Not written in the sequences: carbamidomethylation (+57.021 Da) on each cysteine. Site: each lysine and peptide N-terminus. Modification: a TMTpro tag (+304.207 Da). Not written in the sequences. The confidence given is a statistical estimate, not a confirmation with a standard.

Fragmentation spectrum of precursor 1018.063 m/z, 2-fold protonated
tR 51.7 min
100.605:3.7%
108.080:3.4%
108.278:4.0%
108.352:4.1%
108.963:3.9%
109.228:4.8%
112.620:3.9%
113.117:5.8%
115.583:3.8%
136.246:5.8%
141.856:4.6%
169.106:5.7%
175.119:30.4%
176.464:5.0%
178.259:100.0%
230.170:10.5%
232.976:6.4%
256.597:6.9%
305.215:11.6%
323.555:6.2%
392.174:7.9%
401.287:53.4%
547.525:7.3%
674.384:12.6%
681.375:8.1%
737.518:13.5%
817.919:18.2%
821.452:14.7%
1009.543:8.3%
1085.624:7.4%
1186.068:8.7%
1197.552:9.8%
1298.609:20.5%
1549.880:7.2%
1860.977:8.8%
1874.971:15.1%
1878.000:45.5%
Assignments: 175.119 is y1, 401.287 is y3, 674.384 is y6, 821.452 is y7, 1197.552 is y10, 1298.609 is y11, 737.518 is b1, 1085.624 is b4, 681.375 is b6(2+), 817.919 is b9(2+), 1860.977 is b11, 1009.543 is precursor-17(2+), 305.215 is tag ion
Peptide candidates:
1. KTSCEFTGDILR - firm
Mods: only the fixed ones
Monoisotopic mass: 2034.1065 Da
Matched intensity: 44%
Bonds covered: 7 of 11
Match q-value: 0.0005
Source protein: V-type proton ATPase subunit B, brain isoform (Atp6v1b2, P62814)
Taxon: Mus musculus
Observed mass: 2034.111 Da
Order not fixed by the main ion series: S3-C4, T7-D9

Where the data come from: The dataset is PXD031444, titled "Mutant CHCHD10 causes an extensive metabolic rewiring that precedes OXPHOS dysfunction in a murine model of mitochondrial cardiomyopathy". Derived from Mus musculus. Conditions of this sample: material: heart. Peptides were generated by digestion with trypsin. Instrument used: Orbitrap Fusion Lumos. Fragmentation used: HCD.